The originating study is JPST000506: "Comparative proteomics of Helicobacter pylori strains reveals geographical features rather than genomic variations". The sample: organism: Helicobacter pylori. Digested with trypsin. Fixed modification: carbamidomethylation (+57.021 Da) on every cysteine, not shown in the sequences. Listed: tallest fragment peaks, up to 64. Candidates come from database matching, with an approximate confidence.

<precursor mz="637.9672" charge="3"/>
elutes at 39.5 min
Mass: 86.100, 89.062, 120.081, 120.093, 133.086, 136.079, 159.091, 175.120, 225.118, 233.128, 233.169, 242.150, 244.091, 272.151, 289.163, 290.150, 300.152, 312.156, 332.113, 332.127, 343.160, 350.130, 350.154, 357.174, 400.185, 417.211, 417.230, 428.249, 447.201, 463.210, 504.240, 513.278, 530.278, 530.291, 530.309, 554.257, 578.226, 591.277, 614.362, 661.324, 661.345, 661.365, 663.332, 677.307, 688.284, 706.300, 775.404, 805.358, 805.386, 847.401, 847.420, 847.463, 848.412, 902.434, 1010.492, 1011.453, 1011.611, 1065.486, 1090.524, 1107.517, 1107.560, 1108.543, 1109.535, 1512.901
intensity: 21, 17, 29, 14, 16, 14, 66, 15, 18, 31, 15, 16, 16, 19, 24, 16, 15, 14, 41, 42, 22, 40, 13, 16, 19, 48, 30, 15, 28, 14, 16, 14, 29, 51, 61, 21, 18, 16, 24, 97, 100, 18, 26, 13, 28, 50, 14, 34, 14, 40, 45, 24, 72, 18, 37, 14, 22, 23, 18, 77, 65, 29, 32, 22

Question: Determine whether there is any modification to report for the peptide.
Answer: Yes. Mods: deamidation on N1.

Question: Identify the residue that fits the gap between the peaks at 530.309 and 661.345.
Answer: The spacing comes out at 131.036. That corresponds to methionine (M), residue mass 131.040.

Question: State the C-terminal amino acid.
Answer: R, arginine.

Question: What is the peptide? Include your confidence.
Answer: N[+0.9840]SFLQDVPYWMLQNR
P(correct): 95%

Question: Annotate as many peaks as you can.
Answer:
| m/z | ion |
|---|---|
| 120.081 | imm(F) |
| 136.079 | imm(Y) |
| 159.091 | imm(W) |
| 175.120 | y1+ |
| 242.150 | int. LQ |
| 244.091 | int. QD |
| 289.163 | y2+ |
| 312.156 | int. DVP |
| 332.127 | b3-H2O+ |
| 343.160 | int. QDV |
| 350.130 | b3+ |
| 447.201 | int. PYW |
| 463.210 | b4+ |
| 513.278 | y4-NH3+ |
| 530.309 | y4+ |
| 591.277 | b5+ |
| 661.324 | y10++ |
| 661.345 | y5+ |
| 688.284 | b6-H2O+ |
| 706.300 | b6+ |
| 805.386 | b7+ |
| 847.420 | y6+ |
| 902.434 | b8+ |
| 1010.492 | y7+ |
| 1065.486 | b9+ |
| 1090.524 | y8-NH3+ |
| 1107.560 | y8+ |

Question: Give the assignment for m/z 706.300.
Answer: It is b6+ at m/z 706.300: the first 6 residues (NSFLQD), charge 1+.

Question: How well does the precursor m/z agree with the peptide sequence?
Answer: The computed m/z is 637.9734; the error is therefore -9.8 ppm.

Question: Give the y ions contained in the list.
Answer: y1, y2, y4, y5, y6, y7, y8 and y10.

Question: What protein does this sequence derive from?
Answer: Tumor necrosis factor alpha-inducing protein (BIZ48_02855, A0A024C515, Helicobacter pylori), residues 34 to 48; the same sequence is also encoded elsewhere (other genes: 33).